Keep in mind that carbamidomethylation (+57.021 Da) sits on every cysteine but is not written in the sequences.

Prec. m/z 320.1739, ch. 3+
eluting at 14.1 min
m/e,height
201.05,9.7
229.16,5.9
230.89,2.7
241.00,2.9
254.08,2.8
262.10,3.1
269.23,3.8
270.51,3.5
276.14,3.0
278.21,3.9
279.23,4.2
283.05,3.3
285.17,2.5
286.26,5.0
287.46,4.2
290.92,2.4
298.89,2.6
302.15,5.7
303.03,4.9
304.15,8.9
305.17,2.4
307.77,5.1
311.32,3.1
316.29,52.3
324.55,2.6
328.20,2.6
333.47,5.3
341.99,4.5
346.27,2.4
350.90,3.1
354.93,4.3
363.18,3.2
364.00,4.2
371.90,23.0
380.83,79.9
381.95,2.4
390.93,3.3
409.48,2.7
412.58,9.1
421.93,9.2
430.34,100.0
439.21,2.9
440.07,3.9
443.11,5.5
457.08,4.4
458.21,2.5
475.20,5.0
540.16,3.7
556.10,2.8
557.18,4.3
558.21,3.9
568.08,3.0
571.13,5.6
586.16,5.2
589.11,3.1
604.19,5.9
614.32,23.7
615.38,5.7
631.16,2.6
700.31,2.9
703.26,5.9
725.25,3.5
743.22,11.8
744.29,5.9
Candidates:
1. VVEGNRER 99%
Mods: none
Chemical formula: C38H67N15O14
Error: +0.7 ppm
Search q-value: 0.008
Protein's organism: Bacillus subtilis
Residues the ladder does not order: G4-R6, E7-R8
Identified fragments: 304.15 -> y2, 316.29 -> y5^2+, 371.90 -> y6-18^2+, 380.83 -> y6^2+, 430.34 -> y7^2+, 614.32 -> y5-17, 615.38 -> y5-17 iso1, 743.22 -> y6-17, 744.29 -> y6-17 iso1

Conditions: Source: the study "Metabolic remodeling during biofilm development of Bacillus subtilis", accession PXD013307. The sample material stems from Bacillus subtilis subsp. subtilis NCIB 3610 = ATCC 6051 = DSM 10. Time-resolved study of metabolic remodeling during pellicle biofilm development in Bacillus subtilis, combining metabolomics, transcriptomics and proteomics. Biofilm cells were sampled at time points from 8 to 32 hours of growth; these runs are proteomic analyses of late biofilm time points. Recorded for this sample: strain: NCIB 3610; material: pellicle biofilm cells; time: 28 h. Cleaved with trypsin. Which fragmentation method? HCD. Fragment tolerance: 0.5 m/z.